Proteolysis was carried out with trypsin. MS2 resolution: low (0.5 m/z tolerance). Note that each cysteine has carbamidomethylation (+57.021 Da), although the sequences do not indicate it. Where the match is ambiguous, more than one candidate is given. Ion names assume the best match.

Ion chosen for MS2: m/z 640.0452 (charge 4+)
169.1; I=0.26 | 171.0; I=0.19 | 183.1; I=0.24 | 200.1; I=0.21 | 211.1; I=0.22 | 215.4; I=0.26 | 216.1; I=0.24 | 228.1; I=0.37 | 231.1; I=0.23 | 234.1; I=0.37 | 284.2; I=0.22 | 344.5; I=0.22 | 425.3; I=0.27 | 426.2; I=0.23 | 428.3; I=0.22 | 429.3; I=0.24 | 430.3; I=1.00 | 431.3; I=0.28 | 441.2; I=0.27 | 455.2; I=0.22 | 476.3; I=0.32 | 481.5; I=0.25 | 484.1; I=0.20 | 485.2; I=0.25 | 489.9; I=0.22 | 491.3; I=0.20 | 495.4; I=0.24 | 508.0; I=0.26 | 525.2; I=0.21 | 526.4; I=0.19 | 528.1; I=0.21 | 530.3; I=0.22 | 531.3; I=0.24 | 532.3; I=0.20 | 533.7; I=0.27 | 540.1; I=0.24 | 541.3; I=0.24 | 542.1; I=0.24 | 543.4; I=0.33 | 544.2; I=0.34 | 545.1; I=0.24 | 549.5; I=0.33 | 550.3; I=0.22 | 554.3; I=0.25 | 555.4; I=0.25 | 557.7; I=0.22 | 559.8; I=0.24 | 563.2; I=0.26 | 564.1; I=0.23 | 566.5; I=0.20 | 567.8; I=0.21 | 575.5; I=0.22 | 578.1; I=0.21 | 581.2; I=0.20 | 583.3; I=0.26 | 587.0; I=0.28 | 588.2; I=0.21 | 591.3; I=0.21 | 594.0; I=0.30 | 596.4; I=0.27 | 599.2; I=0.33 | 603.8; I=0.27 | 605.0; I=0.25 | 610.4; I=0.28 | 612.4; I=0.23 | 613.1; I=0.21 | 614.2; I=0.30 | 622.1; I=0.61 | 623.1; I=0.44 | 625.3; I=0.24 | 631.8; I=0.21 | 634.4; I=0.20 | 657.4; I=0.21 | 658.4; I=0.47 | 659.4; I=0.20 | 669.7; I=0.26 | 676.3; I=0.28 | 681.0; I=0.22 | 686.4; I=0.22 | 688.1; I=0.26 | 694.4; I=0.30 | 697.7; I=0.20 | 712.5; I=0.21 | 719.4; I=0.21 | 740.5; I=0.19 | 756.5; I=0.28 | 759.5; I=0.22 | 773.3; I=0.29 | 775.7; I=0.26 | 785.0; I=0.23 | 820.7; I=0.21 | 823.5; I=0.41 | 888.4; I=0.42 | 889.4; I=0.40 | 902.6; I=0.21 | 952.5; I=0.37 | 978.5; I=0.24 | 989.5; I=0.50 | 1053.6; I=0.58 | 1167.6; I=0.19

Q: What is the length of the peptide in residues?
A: 23 amino acid residues.

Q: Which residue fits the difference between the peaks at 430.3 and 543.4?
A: The residue mass of leucine or isoleucine (L/I) is 113.1, which matches the gap of 113.1.

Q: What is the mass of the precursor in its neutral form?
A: The neutral mass is 2556.152 Da, from (m/z − 1.00728) × 4.

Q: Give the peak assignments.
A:
234.1 y2 +SK
430.3 y4 +PV
543.4 y5 +L
658.4 y6 +D
773.3 y7 +D
888.4 y8 +D
989.5 y9 +T
610.4 y11 2+ +DD
425.3 b8 2+
978.5 b9 +E
489.9 b9 2+
669.7 b12 2+ +FVN
785.0 b14 2+ +DD
431.3 y4 isotope
659.4 y6 isotope

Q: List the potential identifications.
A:
  SKKGGEFDEFVNDDTDDDLPVSK - 99%

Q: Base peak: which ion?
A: It is y4 at m/z 430.3: the last 4 residues (PVSK), charge 1+.